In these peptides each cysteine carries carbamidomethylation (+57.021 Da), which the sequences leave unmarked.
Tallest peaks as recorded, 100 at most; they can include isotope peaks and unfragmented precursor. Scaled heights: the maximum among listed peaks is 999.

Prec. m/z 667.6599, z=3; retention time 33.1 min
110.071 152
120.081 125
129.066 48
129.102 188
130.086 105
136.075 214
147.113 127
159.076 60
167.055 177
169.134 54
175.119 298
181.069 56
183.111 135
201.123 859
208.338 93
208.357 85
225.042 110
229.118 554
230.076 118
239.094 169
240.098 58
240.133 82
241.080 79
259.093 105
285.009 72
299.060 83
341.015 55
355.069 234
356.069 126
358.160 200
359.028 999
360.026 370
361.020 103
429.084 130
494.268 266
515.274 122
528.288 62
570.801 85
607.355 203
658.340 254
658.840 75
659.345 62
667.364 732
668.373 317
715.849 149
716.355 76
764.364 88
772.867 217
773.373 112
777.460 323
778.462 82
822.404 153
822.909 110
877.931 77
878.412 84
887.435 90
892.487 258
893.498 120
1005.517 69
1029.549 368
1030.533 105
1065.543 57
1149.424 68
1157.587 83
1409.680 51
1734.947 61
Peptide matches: {"VEEVNDSAQHDGLIGYVR": "99%"}
Mods: none
Chemical formula: C85H133N25O31
Calculated monoisotopic mass: 1999.9599 Da
Backbone bonds with an ion: 12 of 17
Order taken from the database: V1-E2, S7-A8, G12-L13, G15-V17
Peak annotations: Imm-H = 110.071, Imm-Y = 136.075, SA internal = 159.076, y1 = 175.119, a2 = 201.123, b2 = 229.118, ND internal = 230.076, EE-H2O internal = 241.080, EE internal = 259.093, b3 = 358.160, y4 = 494.268, y9^2 = 515.274, y10-NH3^2 = 570.801, y5 = 607.355, y12^2 = 658.340, y12^2 13C = 658.840, y12^2 13C2 = 659.345, y13^2 = 715.849, y13^2 13C = 716.355, y14-NH3^2 = 764.364, y14^2 = 772.867, y14^2 13C = 773.373, y7 = 777.460, y7 13C = 778.462, y15^2 = 822.404, y15^2 13C = 822.909, y16-H2O^2 = 877.931, y16-NH3^2 = 878.412, y8 = 892.487, y8 13C = 893.498, y9 = 1029.549, y10 = 1157.587

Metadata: The proteins had been digested by trypsin. Fragmentation was carried out by HCD, with Q Exactive as the instrument.